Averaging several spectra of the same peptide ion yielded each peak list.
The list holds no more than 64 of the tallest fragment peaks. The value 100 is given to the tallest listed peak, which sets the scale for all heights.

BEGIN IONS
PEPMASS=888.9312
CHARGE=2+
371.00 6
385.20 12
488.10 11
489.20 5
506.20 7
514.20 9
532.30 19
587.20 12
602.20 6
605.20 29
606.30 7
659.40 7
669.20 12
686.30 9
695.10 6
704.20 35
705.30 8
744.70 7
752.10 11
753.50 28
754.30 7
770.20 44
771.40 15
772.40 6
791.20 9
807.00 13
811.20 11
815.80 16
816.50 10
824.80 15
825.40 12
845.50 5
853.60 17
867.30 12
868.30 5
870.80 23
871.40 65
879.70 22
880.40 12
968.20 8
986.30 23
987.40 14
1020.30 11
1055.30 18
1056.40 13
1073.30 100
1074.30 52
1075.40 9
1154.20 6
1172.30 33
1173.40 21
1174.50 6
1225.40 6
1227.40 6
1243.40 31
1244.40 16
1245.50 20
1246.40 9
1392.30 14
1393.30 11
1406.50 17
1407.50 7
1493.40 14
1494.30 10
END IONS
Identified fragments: y3 = 385.20 | y4 = 532.30 | y5 = 669.20 | y6 = 770.20 | y8 = 986.30 | y9 = 1073.30 | y10 = 1172.30 | y11 = 1243.40 | y12 = 1406.50 | y13^2+ = 753.50 | b4 = 371.00 | b6 = 605.20 | b7 = 704.20 | b8 = 791.20 | b12 = 1245.50 | b13 = 1392.30 | b14 = 1493.40 | b15^2+ = 815.80 | y4-18 = 514.20 | y7-18 = 867.30 | y8-18 = 968.20 | y9-18 = 1055.30 | y10-18 = 1154.20 | y11-18 = 1225.40 | b6-18 = 587.20 | b7-18 = 686.30 | b12-18 = 1227.40 | a5 = 506.20 | p-18^2+ = 879.70 | b6 iso1 = 606.30 | b7 iso1 = 705.30 | y8 iso1 = 987.40 | y9-18 iso1 = 1056.40 | y9 iso1 = 1074.30 | y10 iso1 = 1173.40 | y11 iso1 = 1244.40 | b12 iso1 = 1246.40 | b13 iso1 = 1393.30 | y12 iso1 = 1407.50 | b14 iso1 = 1494.30
Candidate: GVDVYAVSTDTHFTHK
P(correct): 99%
Formula: C79H117N21O26 | Intensity explained: 72% | From protein: Alkyl hydroperoxide reductase C (ahpC, P0AE08) | Organism: Escherichia coli

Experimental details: Taxon: Escherichia coli. Fragmentation = CID. The fragment scans are low resolution (about ±0.5 m/z).